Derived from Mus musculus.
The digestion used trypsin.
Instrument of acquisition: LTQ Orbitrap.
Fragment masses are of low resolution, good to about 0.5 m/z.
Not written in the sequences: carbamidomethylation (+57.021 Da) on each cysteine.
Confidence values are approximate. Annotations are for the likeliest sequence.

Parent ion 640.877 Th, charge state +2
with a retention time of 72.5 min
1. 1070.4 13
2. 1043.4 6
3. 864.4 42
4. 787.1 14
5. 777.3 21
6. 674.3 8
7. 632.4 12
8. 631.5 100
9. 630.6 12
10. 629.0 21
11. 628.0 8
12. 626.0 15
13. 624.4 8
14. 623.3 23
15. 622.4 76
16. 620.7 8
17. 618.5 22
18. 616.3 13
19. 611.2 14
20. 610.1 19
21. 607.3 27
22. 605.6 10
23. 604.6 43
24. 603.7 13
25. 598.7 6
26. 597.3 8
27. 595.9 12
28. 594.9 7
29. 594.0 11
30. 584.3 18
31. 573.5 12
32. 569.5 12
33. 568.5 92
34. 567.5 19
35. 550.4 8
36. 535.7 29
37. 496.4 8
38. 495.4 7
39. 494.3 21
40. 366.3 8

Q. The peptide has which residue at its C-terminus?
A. Arginine, written R.

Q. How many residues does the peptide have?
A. Its length is 12 residues.

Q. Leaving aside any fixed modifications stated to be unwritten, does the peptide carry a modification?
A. Yes, record a heavy SILAC label on R12.

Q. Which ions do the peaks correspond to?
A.
366.3,y3 +QGR[+6.0201]
494.3,y4 +Q
607.3,y5 +I
777.3,y7 +GL
864.4,y8 +S
584.3,y11++ +GFV
674.3,b7
1043.4,b10 +IQQ
631.5,p-H2O++
495.4,y4 isotope

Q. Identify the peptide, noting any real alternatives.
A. LGFVSGLIQQGR[+6.0201], 99%